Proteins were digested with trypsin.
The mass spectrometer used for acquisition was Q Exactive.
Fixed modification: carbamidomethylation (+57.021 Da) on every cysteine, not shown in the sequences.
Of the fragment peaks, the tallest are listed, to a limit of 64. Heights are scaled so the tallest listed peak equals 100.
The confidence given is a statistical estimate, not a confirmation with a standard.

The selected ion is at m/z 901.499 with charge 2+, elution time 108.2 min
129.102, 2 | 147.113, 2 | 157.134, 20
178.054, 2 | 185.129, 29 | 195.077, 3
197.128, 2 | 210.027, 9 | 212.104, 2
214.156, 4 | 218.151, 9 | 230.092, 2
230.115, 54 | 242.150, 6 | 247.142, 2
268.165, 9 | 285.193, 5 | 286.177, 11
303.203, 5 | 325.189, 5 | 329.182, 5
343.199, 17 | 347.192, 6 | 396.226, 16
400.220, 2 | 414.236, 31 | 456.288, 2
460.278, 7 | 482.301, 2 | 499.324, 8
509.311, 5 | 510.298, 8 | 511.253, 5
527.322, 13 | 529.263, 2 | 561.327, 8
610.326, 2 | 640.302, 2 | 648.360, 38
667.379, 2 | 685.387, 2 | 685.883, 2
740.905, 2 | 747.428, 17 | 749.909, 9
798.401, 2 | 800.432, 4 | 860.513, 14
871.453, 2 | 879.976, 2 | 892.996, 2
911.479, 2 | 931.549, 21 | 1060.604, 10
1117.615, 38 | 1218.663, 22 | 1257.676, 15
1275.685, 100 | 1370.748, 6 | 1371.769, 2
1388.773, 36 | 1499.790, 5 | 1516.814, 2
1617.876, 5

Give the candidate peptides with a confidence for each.
AITQLGTGEALVSTLEAK, secure, 99%

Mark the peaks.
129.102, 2 [y1-18] | 147.113, 2 [y1] | 157.134, 20 [a2]
178.054, 2 [?] | 185.129, 29 [b2] | 195.077, 3 [?]
197.128, 2 [?] | 210.027, 9 [?] | 212.104, 2 [TQ-18 internal]
214.156, 4 [QL-28 internal] | 218.151, 9 [y2] | 230.092, 2 [?]
230.115, 54 [TQ internal] | 242.150, 6 [QL internal] | 247.142, 2 [?]
268.165, 9 [b3-18] | 285.193, 5 [?] | 286.177, 11 [b3]
303.203, 5 [?] | 325.189, 5 [ITQ-18 internal] | 329.182, 5 [y3-18]
343.199, 17 [ITQ internal] | 347.192, 6 [y3] | 396.226, 16 [b4-18]
400.220, 2 [TQLG internal] | 414.236, 31 [b4] | 456.288, 2 [?]
460.278, 7 [y4] | 482.301, 2 [?] | 499.324, 8 [a5]
509.311, 5 [b5-18] | 510.298, 8 [b5-17] | 511.253, 5 [?]
527.322, 13 [b5] | 529.263, 2 [?] | 561.327, 8 [y5]
610.326, 2 [?] | 640.302, 2 [?] | 648.360, 38 [y6]
667.379, 2 [b7-18] | 685.387, 2 [b7] | 685.883, 2 [y14-18^2+]
740.905, 2 [?] | 747.428, 17 [y7] | 749.909, 9 [y15-18^2+]
798.401, 2 [?] | 800.432, 4 [y16-18^2+] | 860.513, 14 [y8]
871.453, 2 [b9] | 879.976, 2 [?] | 892.996, 2 [p-17^2+]
911.479, 2 [?] | 931.549, 21 [y9] | 1060.604, 10 [?]
1117.615, 38 [y11] | 1218.663, 22 [y12] | 1257.676, 15 [y13-18]
1275.685, 100 [y13] | 1370.748, 6 [y14-18] | 1371.769, 2 [?]
1388.773, 36 [y14] | 1499.790, 5 [y15-17] | 1516.814, 2 [?]
1617.876, 5 [y16]

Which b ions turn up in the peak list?
b2, b3, b4, b5, b7 and b9.

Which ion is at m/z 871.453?
m/z 871.453 = b9; the first 9 residues (AITQLGTGE), charge 1+.

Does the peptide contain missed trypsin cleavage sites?
No, none.